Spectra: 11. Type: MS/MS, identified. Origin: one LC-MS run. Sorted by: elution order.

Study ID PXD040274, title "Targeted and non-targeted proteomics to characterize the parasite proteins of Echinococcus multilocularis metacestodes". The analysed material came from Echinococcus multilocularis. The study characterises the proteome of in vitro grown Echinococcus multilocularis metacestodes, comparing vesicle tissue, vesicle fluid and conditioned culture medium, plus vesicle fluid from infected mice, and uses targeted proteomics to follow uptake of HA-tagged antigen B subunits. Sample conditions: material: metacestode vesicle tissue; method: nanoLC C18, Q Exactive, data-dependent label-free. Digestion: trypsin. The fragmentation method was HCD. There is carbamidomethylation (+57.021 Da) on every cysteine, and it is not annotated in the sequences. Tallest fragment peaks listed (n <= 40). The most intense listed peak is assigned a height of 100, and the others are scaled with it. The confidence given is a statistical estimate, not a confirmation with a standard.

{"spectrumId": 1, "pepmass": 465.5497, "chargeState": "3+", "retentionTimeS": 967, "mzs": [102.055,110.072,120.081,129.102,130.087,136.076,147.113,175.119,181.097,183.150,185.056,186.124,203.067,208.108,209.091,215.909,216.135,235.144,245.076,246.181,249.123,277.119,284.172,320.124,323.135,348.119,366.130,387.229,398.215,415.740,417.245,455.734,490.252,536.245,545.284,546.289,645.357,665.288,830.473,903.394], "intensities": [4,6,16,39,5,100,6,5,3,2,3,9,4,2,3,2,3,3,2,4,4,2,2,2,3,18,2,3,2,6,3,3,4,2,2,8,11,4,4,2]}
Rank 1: SKFEDENFNHK [probable]
Modifications: none
Formula: C61H87N17O21
Calculated mass: 1393.6262 Da
Precursor error: +0.7 ppm
Species: Echinococcus multilocularis
Interpreted peaks:
mz,ion
147.113,y1
284.172,y2
398.215,y3
545.284,y4
903.394,y7
216.135,b2
129.102,y1-H2O
130.087,y1-NH3
102.055,Imm-E
110.072,Imm-H
120.081,Imm-F

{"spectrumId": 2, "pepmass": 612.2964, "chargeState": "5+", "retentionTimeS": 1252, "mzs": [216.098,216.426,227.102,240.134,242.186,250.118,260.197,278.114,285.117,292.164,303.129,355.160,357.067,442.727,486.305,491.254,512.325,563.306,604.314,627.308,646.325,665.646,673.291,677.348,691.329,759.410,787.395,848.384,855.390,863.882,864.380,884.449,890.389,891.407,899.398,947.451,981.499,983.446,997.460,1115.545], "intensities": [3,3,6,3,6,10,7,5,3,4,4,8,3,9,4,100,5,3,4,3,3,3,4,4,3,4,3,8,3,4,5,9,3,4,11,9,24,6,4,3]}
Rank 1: SSQIYKPEQPVASEEEHTEAHNSSELK isolated at M+3 [probable]
Modifications: none
Formula: C129H200N36O50
Calculated mass: 3053.4214 Da
Species: Echinococcus multilocularis
Interpreted peaks:
mz,ion
260.197,y2
563.306,y5
677.348,y6
1115.545,y10
691.329,y12(2+)
863.882,y15(2+)
899.398,y16(2+)
997.460,y18(2+)
303.129,b3
242.186,y2-H2O
890.389,y16-H2O(2+)
285.117,b3-H2O
787.395,b7-NH3
864.380,y15(2+) iso1

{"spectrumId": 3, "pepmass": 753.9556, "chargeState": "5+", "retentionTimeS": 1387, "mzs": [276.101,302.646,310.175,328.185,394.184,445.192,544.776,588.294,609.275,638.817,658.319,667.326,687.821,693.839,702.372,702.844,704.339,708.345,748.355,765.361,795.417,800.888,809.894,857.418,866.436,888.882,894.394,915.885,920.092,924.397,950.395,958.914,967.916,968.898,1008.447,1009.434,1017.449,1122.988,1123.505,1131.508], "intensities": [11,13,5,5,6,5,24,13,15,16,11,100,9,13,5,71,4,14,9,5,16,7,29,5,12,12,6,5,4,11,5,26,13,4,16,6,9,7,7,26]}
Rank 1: HNAATGGVGENGTESHEQASVLDVAGTSPSRPSSGSASR isolated at M+1 [probable]
Modifications: none
Formula: C150H242N52O62
Calculated mass: 3763.7382 Da
Species: Echinococcus multilocularis
Interpreted peaks:
mz,ion
748.355,y8
544.776,y11(2+)
588.294,y12(2+)
638.817,y13(2+)
667.326,y14(2+)
702.844,y15(2+)
809.894,y17(2+)
866.436,y18(2+)
394.184,b4
609.275,b7
708.345,b8
765.361,b9
1008.447,b11
888.882,b18(2+)
924.397,b19(2+)
967.916,b20(2+)
1017.449,b21(2+)
1131.508,b23(2+)
658.319,y14-H2O(2+)
693.839,y15-H2O(2+)
800.888,y17-H2O(2+)
915.885,b19-NH3(2+)
958.914,b20-H2O(2+)
1122.988,b23-NH3(2+)
328.185,int VLD

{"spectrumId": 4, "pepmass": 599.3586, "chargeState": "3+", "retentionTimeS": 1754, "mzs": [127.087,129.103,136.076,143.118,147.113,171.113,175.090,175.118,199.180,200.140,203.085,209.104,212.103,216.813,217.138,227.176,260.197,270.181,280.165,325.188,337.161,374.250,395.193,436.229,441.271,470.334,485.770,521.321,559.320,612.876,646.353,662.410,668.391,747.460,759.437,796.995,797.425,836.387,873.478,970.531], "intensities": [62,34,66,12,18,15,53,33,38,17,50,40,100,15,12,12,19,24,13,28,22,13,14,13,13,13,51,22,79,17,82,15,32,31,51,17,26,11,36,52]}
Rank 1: AMVGLVAGGGRIDKPILK isolated at M+1 [probable]
Modifications: none
Formula: C80H143N23O21S
Calculated mass: 1794.0550 Da
Species: Echinococcus multilocularis
Interpreted peaks:
mz,ion
147.113,y1
260.197,y2
470.334,y4
612.876,y12(2+)
662.410,y13(2+)
747.460,y15(2+)
796.995,y16(2+)
203.085,b2
129.103,y1-H2O
759.437,b16-H2O(2+)
175.090,a2
270.181,int VGL

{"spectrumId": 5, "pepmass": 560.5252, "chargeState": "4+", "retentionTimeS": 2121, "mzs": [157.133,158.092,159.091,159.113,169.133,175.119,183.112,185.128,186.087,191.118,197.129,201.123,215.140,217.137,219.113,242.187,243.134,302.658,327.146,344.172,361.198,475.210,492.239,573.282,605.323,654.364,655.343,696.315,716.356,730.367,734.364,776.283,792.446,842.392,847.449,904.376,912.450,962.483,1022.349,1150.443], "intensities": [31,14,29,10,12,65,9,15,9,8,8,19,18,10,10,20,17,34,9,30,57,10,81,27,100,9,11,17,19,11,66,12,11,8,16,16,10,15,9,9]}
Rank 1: LKKPDGNYNDMDLELMWR isolated at M+1 [secure]
Modifications: none
Formula: C98H152N26O30S2
Calculated mass: 2237.0609 Da
Species: Echinococcus multilocularis
Interpreted peaks:
mz,ion
175.119,y1
361.198,y2
492.239,y3
605.323,y4
734.364,y5
847.449,y6
962.483,y7
242.187,b2
573.282,b10(2+)
696.315,b12(2+)
158.092,y1-NH3
344.172,y2-NH3
475.210,y3-NH3
716.356,y5-H2O
215.140,int LE-CO
243.134,int LE
159.091,Imm-W

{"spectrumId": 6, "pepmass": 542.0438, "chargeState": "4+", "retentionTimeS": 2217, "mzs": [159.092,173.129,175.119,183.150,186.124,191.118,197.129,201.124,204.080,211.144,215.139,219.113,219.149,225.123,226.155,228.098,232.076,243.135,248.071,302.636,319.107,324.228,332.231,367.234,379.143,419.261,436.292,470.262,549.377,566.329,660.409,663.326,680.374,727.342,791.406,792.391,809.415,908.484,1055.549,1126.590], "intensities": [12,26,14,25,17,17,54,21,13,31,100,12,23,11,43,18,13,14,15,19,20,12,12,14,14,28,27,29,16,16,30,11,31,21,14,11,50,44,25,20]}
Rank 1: ELPKPLLSCAFVENFSGKK isolated at M+1 [secure]
Modifications: only the fixed ones
Formula: C99H158N24O28S
Calculated mass: 2163.1398 Da
Species: Echinococcus multilocularis
Interpreted peaks:
mz,ion
332.231,y3
419.261,y4
566.329,y5
680.374,y6
809.415,y7
908.484,y8
1055.549,y9
1126.590,y10
243.135,b2
791.406,y7-H2O
792.391,y7-NH3
225.123,b2-H2O
660.409,b6-H2O
215.139,a2
173.129,int LS-CO
183.150,int LP-CO
186.124,int GK
191.118,int AF-CO
201.124,int LS
204.080,int CA-CO
211.144,int LP
219.113,int AF
226.155,int PK
232.076,int CA
248.071,int SC
319.107,int SCA
324.228,int PLL
379.143,int CAF
436.292,int LPKP
549.377,int PKPLL

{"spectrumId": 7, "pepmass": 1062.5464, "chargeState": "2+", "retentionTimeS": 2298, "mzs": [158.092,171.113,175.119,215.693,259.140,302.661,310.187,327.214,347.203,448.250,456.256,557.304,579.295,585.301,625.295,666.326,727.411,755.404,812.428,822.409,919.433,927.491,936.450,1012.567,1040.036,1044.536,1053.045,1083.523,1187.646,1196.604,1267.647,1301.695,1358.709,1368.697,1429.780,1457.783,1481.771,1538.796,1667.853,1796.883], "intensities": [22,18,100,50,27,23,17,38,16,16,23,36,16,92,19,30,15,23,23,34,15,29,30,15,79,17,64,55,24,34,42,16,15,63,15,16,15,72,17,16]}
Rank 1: VAREEGITALFNGVSMTATR isolated at M+1 [secure]
Modifications: none
Formula: C90H151N27O30S
Calculated mass: 2122.0841 Da
Species: Echinococcus multilocularis
Interpreted peaks:
mz,ion
175.119,y1
347.203,y3
448.250,y4
579.295,y5
666.326,y6
822.409,y8
936.450,y9
1083.523,y10
1196.604,y11
1267.647,y12
1368.697,y13
1481.771,y14
1538.796,y15
1667.853,y16
1796.883,y17
171.113,b2
327.214,b3
456.256,b4
585.301,b5
755.404,b7
927.491,b9
1187.646,b11
1301.695,b12
1358.709,b13
1457.783,b14
158.092,y1-NH3
259.140,y2-NH3
919.433,y9-NH3
310.187,b3-NH3
625.295,b6-NH3
557.304,a5
727.411,a7
1429.780,a14
1053.045,prec-H2O(2+)

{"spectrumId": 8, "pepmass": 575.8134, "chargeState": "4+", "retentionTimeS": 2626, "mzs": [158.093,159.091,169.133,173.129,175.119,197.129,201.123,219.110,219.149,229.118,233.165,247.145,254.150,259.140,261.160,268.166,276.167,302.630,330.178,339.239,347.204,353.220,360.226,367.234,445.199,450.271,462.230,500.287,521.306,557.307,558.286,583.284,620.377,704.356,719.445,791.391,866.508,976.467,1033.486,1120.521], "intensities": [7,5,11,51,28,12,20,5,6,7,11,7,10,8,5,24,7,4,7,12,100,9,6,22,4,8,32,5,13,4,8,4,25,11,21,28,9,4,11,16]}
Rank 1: TVPVAVPGVVFLSGGQSELDATR isolated at M+1 [probable]
Modifications: none
Formula: C102H167N27O33
Calculated mass: 2298.2220 Da
Interpreted peaks:
mz,ion
175.119,y1
276.167,y2
347.204,y3
462.230,y4
704.356,y6
791.391,y7
976.467,y9
1033.486,y10
1120.521,y11
201.123,b2
158.093,y1-NH3
259.140,y2-NH3
330.178,y3-NH3
557.307,y5-H2O
558.286,y5-NH3
450.271,b5-H2O
173.129,a2
169.133,int VP-CO
197.129,int VP
219.149,int VF-CO
229.118,int LD
233.165,int FL-CO
247.145,int VF
254.150,int VPG
261.160,int FL
268.166,int PVA
353.220,int VPGV
360.226,int VFL
367.234,int VPVA
500.287,int PGVVF
521.306,int PVAVPG

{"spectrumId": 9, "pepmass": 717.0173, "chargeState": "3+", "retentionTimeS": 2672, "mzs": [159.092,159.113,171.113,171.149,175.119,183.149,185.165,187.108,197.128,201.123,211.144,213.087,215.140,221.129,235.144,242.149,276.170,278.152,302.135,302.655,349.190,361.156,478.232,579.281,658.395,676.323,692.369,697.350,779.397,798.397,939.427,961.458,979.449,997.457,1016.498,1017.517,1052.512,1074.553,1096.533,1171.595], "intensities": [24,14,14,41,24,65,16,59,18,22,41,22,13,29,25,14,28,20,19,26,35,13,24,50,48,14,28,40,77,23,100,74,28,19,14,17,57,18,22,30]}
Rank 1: FKTPDSYASVLCSLTEAMK isolated at M+1 [secure]
Modifications: only the fixed ones
Formula: C94H150N22O31S2
Calculated mass: 2147.0279 Da
Species: Echinococcus multilocularis
Interpreted peaks:
mz,ion
278.152,y2
349.190,y3
478.232,y4
579.281,y5
692.369,y6
779.397,y7
939.427,y8
1052.512,y9
276.170,b2
676.323,b6
997.457,b9
1096.533,b10
979.449,b9-H2O
302.135,int TEA
361.156,int LCS

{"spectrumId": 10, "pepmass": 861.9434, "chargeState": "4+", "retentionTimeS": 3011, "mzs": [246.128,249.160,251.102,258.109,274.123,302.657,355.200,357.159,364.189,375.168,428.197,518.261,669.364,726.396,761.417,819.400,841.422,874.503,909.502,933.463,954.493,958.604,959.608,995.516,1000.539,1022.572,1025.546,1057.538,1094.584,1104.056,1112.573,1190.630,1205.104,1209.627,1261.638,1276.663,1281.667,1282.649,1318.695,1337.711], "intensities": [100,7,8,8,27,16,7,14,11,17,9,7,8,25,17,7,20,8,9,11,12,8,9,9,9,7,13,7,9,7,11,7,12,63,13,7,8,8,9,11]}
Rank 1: CLTALSYILSDKQFFFGDKPSAIDAYLFGR isolated at M+1 [probable]
Modifications: only the fixed ones
Formula: C161H239N37O45S
Calculated mass: 3442.7272 Da
Species: Echinococcus multilocularis
Interpreted peaks:
mz,ion
726.396,y6
841.422,y7
954.493,y8
1025.546,y9
1112.573,y10
1209.627,y11
1337.711,y12
669.364,y12(2+)
1104.056,y19(2+)
1205.104,y21(2+)
1261.638,y22(2+)
933.463,y24(3+)
1057.538,y28(3+)
274.123,b2
375.168,b3
1094.584,y10-H2O
357.159,b3-H2O
428.197,b4-H2O
246.128,a2
251.102,int SY
364.189,int LSY

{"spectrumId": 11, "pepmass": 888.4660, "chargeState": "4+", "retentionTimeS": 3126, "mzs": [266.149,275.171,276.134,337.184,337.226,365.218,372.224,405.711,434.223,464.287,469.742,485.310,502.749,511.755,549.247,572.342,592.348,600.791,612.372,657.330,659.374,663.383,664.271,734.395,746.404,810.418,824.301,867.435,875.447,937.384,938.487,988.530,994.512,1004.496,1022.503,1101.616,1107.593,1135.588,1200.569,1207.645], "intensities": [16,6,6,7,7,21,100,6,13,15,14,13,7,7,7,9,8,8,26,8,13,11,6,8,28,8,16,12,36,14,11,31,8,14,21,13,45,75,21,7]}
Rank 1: GRPYLFSNSLPPAVVGAAM[Oxidation]GAFDLLIESSSLPQK isolated at M+2 [probable]
Modifications: oxidation on M19
Formula: C161H254N40O48S
Calculated mass: 3547.8385 Da
Species: Echinococcus multilocularis
Interpreted peaks:
mz,ion
275.171,y2
372.224,y3
485.310,y4
572.342,y5
659.374,y6
746.404,y7
875.447,y8
988.530,y9
1101.616,y10
1207.645,y24(2+)
810.418,y31(4+)
734.395,b6
1022.503,b9
511.755,b9(2+)
1135.588,b10
867.435,y16-H2O(2+)
938.487,y18-H2O(2+)
1004.496,b9-H2O
502.749,b9-H2O(2+)
994.512,a9
1107.593,a10
266.149,int PPA
276.134,int GAF
365.218,int PPAV
464.287,int PPAVV